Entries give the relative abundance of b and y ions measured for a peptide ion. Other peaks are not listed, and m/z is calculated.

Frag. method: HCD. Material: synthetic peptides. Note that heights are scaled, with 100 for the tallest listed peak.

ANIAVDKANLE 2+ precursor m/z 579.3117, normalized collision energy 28
148.060 15 y1
186.087 100 b2
261.145 12 y2
299.171 44 b3
370.208 18 b4
449.243 2 b9²⁺
469.277 4 b5
486.772 3 y9²⁺
505.785 1 b10²⁺
574.320 3 y5
689.346 14 y6
712.399 6 b7
783.436 2 b8
788.415 22 y7
859.452 29 y8
897.479 7 b9
972.536 6 y9
1010.563 2 b10

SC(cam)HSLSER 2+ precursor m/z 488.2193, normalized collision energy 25
175.119 9 y1
248.070 18 b2
304.162 2 y2
364.688 100 y6²⁺
385.129 18 b3
391.194 10 y3
444.703 19 y7²⁺
472.161 6 b4
504.278 13 y4
585.245 3 b5
591.310 46 y5
728.369 49 y6
801.320 2 b7

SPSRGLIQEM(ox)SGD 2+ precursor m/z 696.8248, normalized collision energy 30
134.045 8 y1
185.092 6 b2
191.066 10 y2
278.098 37 y3
420.240 8 b8²⁺
425.134 22 y4
428.225 12 b4
484.762 26 b9²⁺
554.176 12 y5
558.279 22 b10²⁺
598.331 36 b6
601.795 8 b11²⁺
630.306 5 b12²⁺
653.309 8 y12²⁺
682.235 15 y6
711.415 100 b7
839.473 74 b8
968.516 49 b9
1115.551 26 b10
1208.558 6 y11

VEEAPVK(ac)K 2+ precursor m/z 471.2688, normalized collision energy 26
147.113 5 y1
229.118 78 b2
257.173 13 y4²⁺
292.692 3 y5²⁺
317.218 17 y2
358.161 17 b3
416.287 4 y3
421.735 3 y7²⁺
429.198 6 b4
513.340 76 y4
584.377 42 y5
713.419 100 y6
795.425 1 b7
842.462 32 y7

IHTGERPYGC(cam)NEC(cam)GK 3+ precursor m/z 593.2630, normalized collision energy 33
147.113 16 y1
204.134 32 y2
251.150 67 b2
352.198 5 b3
364.165 30 y3
493.208 2 y4
607.250 5 y5
620.763 3 y10²⁺
643.291 2 b11²⁺
685.285 1 y11²⁺
707.812 2 b12²⁺
713.796 25 y12²⁺
764.319 100 y13²⁺
767.281 1 y6
816.338 2 b14²⁺
832.849 5 y14²⁺
1084.419 5 y9

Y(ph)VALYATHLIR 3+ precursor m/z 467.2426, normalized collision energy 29
175.119 24 y1
269.677 16 y4²⁺
288.203 11 y2
320.200 15 y5²⁺
343.105 42 b2
355.719 27 y6²⁺
401.287 24 y3
414.142 14 b3
437.251 100 y7²⁺
493.793 41 y8²⁺
529.311 84 y9²⁺
538.346 35 y4
578.846 9 y10²⁺
639.394 57 y5
710.431 86 y6
873.494 99 y7

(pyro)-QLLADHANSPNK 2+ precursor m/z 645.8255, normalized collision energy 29
147.113 52 y1
225.123 3 b2
261.156 33 y2
338.207 98 b3
358.208 100 y3
384.193 82 y7²⁺
409.245 23 b4
423.709 1 b8²⁺
441.707 53 y8²⁺
445.241 49 y4
467.225 8 b9²⁺
477.225 83 y9²⁺
515.751 2 b10²⁺
524.271 7 b5
533.767 75 y10²⁺
559.283 47 y5
572.773 3 b11²⁺
590.309 2 y11²⁺
630.321 96 y6
661.330 66 b6
732.367 42 b7
767.379 66 y7
846.410 52 b8
882.406 64 y8
933.442 81 b9
953.444 42 y9
1030.495 4 b10
1066.528 5 y10
1144.538 32 b11

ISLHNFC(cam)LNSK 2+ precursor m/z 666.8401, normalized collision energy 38
147.113 88 y1
201.123 59 b2
234.145 100 y2
348.188 55 y3
451.266 25 b4
461.272 28 y4
510.240 19 y8²⁺
565.309 17 b5
621.302 29 y5
712.378 8 b6
768.371 21 y6
872.408 17 b7
882.414 45 y7

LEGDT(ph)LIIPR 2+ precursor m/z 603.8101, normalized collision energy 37
175.119 22 y1
243.134 38 b2
272.172 100 y2
300.155 6 b3
385.256 78 y3
415.182 6 b4
498.340 87 y4
611.424 44 y5
964.486 9 y8

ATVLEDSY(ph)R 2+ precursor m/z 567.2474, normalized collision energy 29
173.092 14 b2
175.119 2 y1
272.160 14 b3
385.245 5 b4
418.149 2 y2
431.671 7 y6²⁺
481.205 5 y7²⁺
505.181 17 y3
620.208 44 y4
749.250 75 y5
862.334 100 y6
961.403 28 y7
1062.450 1 y8

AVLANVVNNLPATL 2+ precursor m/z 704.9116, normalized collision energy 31
132.102 16 y1
171.113 27 b2
233.150 58 y2
284.197 23 b3
304.187 5 y3
355.234 12 b4
401.239 100 y4
469.277 14 b5
514.324 5 y5
568.345 29 b6
667.414 8 b7
742.409 3 y7
781.457 5 b8
895.500 21 b9
1008.584 29 b10

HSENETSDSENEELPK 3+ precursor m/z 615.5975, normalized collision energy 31
147.113 12 y1
225.098 14 b2
244.166 100 y2
299.117 5 b5²⁺
349.641 9 b6²⁺
354.141 8 b3
357.250 20 y3
468.184 30 b4
473.230 1 y8²⁺
486.292 13 y4
494.186 2 b9²⁺
597.226 79 b5
615.335 35 y5
680.250 35 b12²⁺
698.274 23 b6
729.378 43 y6
744.771 2 b13²⁺
785.306 10 b7
858.420 20 y7
900.333 25 b8
945.452 28 y8
987.365 8 b9
1060.479 22 y9
1116.408 9 b10
1147.511 20 y10
1248.559 2 y11
1488.536 2 b13

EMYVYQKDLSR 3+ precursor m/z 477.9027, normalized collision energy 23
261.090 2 b2
262.151 3 y2
309.682 5 y5²⁺
373.711 6 y6²⁺
375.235 4 y3
455.243 100 y7²⁺
490.262 6 y4
504.777 51 y8²⁺
586.309 67 y9²⁺
618.357 6 y5
651.829 4 y10²⁺
746.416 2 y6
909.479 2 y7